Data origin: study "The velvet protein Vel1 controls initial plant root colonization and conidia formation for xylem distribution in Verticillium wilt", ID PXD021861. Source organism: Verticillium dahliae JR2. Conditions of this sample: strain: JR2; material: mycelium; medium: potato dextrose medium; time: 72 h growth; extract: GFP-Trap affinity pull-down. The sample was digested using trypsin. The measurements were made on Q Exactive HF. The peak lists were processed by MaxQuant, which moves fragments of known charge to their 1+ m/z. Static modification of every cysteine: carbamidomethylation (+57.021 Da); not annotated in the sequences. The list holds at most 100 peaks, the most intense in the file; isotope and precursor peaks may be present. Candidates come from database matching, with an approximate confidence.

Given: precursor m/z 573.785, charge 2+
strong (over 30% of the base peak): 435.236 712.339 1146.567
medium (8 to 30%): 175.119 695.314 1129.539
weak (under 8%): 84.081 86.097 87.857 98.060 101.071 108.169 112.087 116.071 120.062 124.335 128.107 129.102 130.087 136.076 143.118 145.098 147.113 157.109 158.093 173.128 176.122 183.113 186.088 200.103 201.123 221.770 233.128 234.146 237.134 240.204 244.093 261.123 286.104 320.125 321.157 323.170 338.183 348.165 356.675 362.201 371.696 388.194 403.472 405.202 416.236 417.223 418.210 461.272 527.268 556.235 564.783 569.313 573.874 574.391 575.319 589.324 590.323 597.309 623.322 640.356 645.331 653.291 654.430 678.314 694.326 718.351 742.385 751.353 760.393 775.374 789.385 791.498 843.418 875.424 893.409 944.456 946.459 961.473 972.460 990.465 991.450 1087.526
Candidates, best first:
1. RPASNADPYR [99%]
Mods: none
Formula: C48H75N17O16
Theoretical neutral mass: 1145.5578 Da
Intensity explained: 80%
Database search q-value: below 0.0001
Measured neutral mass: 1145.555 Da
Residues whose order the peaks leave open: A3-A6
Fragment annotation: 112.087 is R-NH3 immonium, 136.076 is Y immonium, 157.109 is y1-H2O, 158.093 is y1-NH3, 175.119 is y1, 176.122 is y1 13C, 186.088 is int(NA), 233.128 is int(PY-CO), 237.134 is b2-NH3, 261.123 is int(PY), 321.157 is y2-NH3, 338.183 is y2, 356.675 is b7²⁺, 405.202 is b8²⁺, 417.223 is y3-H2O, 418.210 is y3-NH3, 435.236 is y3, 556.235 is int(PASNAD), 564.783 is p-H2O²⁺, 569.313 is a6, 597.309 is b6, 694.326 is b7-H2O, 695.314 is b7-NH3, 712.339 is b7, 893.409 is y8, 944.456 is a9, 972.460 is b9, 990.465 is y9, 1146.567 is p